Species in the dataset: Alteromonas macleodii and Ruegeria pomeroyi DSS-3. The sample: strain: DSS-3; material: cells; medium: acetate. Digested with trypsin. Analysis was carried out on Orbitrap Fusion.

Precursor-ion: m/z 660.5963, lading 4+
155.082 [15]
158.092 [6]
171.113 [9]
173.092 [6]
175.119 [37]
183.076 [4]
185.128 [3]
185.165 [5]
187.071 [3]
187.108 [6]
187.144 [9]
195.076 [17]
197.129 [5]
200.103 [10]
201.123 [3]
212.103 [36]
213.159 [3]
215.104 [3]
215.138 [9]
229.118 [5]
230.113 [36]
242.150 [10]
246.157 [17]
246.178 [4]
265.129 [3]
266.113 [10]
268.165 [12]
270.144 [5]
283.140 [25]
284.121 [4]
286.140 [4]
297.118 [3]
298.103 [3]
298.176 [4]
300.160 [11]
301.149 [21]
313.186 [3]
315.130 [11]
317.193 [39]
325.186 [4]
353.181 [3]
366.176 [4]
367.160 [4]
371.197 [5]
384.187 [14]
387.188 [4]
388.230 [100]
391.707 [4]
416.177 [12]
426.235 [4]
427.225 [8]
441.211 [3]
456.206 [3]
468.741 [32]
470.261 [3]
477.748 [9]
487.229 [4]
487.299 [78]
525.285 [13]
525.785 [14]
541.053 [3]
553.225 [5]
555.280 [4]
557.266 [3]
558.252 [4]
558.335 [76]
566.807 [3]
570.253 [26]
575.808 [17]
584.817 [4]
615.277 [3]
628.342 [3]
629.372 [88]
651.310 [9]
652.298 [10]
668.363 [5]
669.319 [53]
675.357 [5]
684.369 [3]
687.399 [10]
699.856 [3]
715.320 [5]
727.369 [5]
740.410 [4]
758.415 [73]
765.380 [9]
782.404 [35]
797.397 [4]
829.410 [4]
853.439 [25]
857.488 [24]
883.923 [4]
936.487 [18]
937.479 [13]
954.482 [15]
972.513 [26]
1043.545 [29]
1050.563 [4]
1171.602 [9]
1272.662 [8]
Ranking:
1. NPATGEVLATLTQATQADVEAAVAAAR [99%]
Modifications: none; Calculated mass: 2638.3562 Da; Mass error: -0.0 ppm; Intensity explained: 83%; Cleavages seen: 22 of 26; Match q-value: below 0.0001; Source protein: Aldehyde dehydrogenase family protein (SPO3368, Q5LN44); Location: 52-78; Taxon: Ruegeria pomeroyi
Identified fragments:
  155.082 int. AT-H2O
  158.092 y1-NH3+
  171.113 int. AV
  173.092 int. AT
  175.119 y1+
  185.128 int. LA
  185.165 int. VL-CO
  187.071 int. GE
  187.108 int. DV-CO
  187.144 int. TL-CO
  195.076 b2-NH3+
  197.129 int. TL-H2O
  200.103 int. QA
  201.123 int. EV-CO
  212.103 b2+
  213.159 int. VL
  215.104 int. DV
  215.138 int. TL
  229.118 int. EV
  230.113 int. TQ
  242.150 int. AAV
  246.157 y2+
  265.129 b3-H2O+
  266.113 b3-NH3+
  270.144 int. PAT
  283.140 b3+
  286.140 int. GEV
  301.149 int. TQA
  313.186 int. AAVA
  315.130 int. QAD
  317.193 y3+
  366.176 b4-H2O+
  367.160 b4-NH3+
  384.187 b4+
  387.188 int. TGEV
  388.230 y4+
  416.177 int. TQAD
  441.211 b5+
  456.206 int. PATGE
  477.748 y10-H2O++
  487.299 y5+
  553.225 b6-NH3+
  555.280 int. PATGEV
  558.335 y6+
  570.253 b6+
  629.372 y7+
  651.310 b7-H2O+
  652.298 b7-NH3+
  669.319 b7+
  727.369 y15-H2O++
  740.410 y8-H2O+
  758.415 y8+
  765.380 b8-NH3+
  782.404 b8+
  853.439 b9+
  857.488 y9+
  936.487 b10-H2O+
  954.482 b10+
  972.513 y10+
  1043.545 y11+
  1171.602 y12+
  1272.662 y13+